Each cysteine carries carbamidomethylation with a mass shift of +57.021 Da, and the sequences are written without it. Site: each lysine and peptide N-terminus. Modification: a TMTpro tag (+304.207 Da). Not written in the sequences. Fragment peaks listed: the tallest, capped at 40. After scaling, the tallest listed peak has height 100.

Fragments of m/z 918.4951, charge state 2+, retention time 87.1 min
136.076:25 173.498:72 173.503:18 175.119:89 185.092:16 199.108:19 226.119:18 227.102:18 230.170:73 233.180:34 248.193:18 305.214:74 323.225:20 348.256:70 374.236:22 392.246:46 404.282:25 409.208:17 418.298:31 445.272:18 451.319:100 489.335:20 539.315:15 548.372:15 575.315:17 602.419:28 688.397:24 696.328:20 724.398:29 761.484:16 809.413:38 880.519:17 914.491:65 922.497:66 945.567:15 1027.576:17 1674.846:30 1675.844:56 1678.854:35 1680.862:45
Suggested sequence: SCGSLLPELSLAER
ID confidence: 0.99
Elemental formula: C72[13C]7H135N19[15N]2O26S; Precursor mass error: -1.5 ppm; Explained intensity: 33%; Cleavages seen: 7 of 13; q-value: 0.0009; Organism: Rattus norvegicus; Measured neutral mass: 1834.976 Da; Residues the ladder does not order: C2-S4, P7-E8, S10-E13
Peaks accounted for:
* 175.119 = y1
* 305.214 = intact tag
* 392.246 = b1
* 575.315 = y5
* 688.397 = y6
* 696.328 = b4
* 809.413 = b5
* 914.491 = y8
* 922.497 = b6
* 1027.576 = y9

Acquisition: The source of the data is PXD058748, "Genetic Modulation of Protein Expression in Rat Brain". Sample from Rattus norvegicus. Sample conditions: material: whole brain. The protease used was trypsin. Note that the data were acquired on Orbitrap Fusion with HCD fragmentation.